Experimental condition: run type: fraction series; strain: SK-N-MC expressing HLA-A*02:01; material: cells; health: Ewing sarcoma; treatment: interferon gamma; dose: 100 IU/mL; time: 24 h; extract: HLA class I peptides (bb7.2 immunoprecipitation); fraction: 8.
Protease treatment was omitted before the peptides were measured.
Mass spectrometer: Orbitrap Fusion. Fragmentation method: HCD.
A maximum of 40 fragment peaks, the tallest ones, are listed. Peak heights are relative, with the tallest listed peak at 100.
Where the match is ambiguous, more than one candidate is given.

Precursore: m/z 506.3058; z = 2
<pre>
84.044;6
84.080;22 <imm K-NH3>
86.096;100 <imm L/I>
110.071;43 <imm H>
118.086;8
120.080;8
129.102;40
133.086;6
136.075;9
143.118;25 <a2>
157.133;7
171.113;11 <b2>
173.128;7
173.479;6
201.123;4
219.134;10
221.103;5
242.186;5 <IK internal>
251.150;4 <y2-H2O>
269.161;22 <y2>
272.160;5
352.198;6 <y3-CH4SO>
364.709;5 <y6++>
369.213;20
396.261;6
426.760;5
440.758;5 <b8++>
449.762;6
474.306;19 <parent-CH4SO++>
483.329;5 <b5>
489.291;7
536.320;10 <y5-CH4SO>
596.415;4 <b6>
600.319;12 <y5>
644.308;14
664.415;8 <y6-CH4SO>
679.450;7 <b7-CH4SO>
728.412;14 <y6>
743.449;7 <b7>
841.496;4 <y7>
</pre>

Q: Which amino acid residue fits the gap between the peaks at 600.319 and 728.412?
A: The gap is 128.093, which matches lysine (K), residue mass 128.095.

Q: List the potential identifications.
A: GLIKAIM[Oxidation]HL
Posterior probability: 99%

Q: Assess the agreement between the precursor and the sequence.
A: Calc. m/z 506.3046, error +2.3 ppm.

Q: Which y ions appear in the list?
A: y2, y5, y6 and y7.